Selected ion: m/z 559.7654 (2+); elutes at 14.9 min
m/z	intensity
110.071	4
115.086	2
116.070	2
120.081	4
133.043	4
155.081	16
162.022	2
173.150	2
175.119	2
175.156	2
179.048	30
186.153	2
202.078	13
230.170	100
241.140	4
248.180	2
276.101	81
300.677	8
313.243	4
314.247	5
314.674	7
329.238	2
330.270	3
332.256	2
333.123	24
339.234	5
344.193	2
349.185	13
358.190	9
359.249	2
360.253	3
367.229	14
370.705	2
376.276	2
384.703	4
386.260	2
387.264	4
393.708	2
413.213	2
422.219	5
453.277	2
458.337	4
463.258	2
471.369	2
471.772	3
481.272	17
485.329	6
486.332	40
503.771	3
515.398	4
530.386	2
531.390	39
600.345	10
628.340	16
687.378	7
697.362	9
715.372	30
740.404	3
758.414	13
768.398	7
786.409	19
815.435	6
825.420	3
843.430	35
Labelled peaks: Imm-H (110.071), Imm-F (120.081), Imm-C(cam) (133.043), GP internal (155.081), y1 (179.048), tag ion (230.170), y2 (276.101), y3 (333.123), a1 (339.234), b4-H2O++ (349.185), b4++ (358.190), b1 (367.229), b5-H2O++ (384.703), b5++ (393.708), b6-H2O++ (413.213), b6++ (422.219), a2 (453.277), b2-H2O (463.258), b2 (481.272), a3 (600.345), b3 (628.340), a4 (687.378), b4-H2O (697.362), b4 (715.372), a5 (758.414), b5-H2O (768.398), b5 (786.409), a6 (815.435), b6-H2O (825.420), b6 (843.430)
First choice: (tmt)-HNFSAGPC(cam), confident, 99%
PTMs: a TMT 6/10/11-plex tag on the N-terminus and carbamidomethylation on C8
Calculated mass: 1117.5178 Da
Intensity explained: 73%
Cleavages seen: 7 of 7
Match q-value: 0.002
Specificity: one end was not made by the enzyme
Order not fixed by the main ion series: none

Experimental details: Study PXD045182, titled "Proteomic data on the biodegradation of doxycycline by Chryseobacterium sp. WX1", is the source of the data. Taxonomy: Chryseobacterium sp. P567. The sample: strain: WX1; material: cells; time: 24 h; medium: doxycycline degradation medium. Digestion protease: trypsin. The measurements used Orbitrap Exploris 480 as the mass spectrometer and HCD for fragmentation.